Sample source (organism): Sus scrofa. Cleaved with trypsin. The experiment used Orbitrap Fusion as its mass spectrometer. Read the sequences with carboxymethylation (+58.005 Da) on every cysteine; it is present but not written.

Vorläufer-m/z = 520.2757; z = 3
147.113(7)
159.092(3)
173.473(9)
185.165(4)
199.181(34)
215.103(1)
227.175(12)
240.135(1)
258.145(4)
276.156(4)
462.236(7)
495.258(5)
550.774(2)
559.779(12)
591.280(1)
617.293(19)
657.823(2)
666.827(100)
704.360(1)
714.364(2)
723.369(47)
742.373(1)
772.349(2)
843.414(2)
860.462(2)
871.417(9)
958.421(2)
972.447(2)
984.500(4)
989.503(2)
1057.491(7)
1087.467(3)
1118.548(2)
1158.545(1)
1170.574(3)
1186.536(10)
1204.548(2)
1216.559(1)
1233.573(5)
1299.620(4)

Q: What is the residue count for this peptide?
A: 12 residues long.

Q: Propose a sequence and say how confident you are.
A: ILVDEERLEWEK
Certainty: 99%

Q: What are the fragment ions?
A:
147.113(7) y1
159.092(3) immonium W
173.473(9) none
185.165(4) none
199.181(34) a2
215.103(1) internal-VD
227.175(12) b2
240.135(1) none
258.145(4) y2-H2O
276.156(4) y2
462.236(7) y3
495.258(5) y7^2
550.774(2) y8-H2O^2
559.779(12) y8^2
591.280(1) y4
617.293(19) y9^2
657.823(2) y10-H2O^2
666.827(100) y10^2
704.360(1) y5
714.364(2) y11-H2O^2
723.369(47) y11^2
742.373(1) none
772.349(2) none
843.414(2) none
860.462(2) y6
871.417(9) none
958.421(2) none
972.447(2) none
984.500(4) none
989.503(2) y7
1057.491(7) none
1087.467(3) none
1118.548(2) y8
1158.545(1) none
1170.574(3) none
1186.536(10) none
1204.548(2) none
1216.559(1) y9-NH3
1233.573(5) y9
1299.620(4) none